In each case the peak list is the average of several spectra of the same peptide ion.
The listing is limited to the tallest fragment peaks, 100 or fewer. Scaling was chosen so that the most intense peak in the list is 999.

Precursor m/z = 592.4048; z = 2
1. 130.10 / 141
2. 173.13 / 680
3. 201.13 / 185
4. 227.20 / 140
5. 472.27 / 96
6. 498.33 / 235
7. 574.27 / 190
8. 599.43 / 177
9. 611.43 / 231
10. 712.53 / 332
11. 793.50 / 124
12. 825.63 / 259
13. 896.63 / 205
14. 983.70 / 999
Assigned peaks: y5 (599.43); y6 (712.53); y7 (825.63); y8 (896.63); y9 (983.70); b2 (201.13); b5 (472.27); y1-17 (130.10); b8-18 (793.50); a2 (173.13)
Proposed peptides:
1. SISALLLLLLK [0.99]
Mods: none | Monoisotopic mass: 1182.7951 Da | Share of listed intensity explained: 80% | Order not shown by the fragments: S1-I2, L7-K11

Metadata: Organism(s): Rattus norvegicus. Fragmented using CID. Expect fragment mass errors of up to 0.5 m/z.